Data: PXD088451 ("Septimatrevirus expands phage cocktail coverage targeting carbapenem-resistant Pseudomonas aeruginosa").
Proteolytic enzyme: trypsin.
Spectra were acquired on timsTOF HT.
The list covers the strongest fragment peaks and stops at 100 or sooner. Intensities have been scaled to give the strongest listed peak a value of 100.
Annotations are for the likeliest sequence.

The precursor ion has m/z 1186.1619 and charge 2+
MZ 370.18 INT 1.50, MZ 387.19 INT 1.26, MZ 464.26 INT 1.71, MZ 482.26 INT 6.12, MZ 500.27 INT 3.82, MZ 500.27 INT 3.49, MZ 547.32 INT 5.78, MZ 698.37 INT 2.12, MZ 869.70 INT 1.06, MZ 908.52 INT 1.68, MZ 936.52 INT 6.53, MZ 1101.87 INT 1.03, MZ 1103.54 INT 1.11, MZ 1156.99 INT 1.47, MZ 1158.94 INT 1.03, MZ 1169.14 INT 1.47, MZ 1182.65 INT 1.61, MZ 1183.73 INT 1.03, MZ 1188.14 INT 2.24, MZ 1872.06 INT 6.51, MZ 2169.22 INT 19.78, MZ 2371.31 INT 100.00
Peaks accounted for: 2371.31 [p+], 2169.22 [y19+], 936.52 [y16++], 1872.06 [y16+], 482.26 [b5-H2O+], 547.32 [y5+], 500.27 [b5+], 698.37 [b7+], 908.52 [b9+], 387.19 [b4+]
Proposed peptide: TTPSIPTPIQFLQTWLPGFVK
Estimated confidence: 0.90
Mods: none | Molecular formula: C115H175N25O29 | Calculated monoisotopic mass: 2370.2988 Da | Error: +4.4 ppm | Share of listed intensity explained: 89% | Backbone bonds with an ion: 6 of 20 | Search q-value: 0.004 | Precursor neutral mass: 2370.309 Da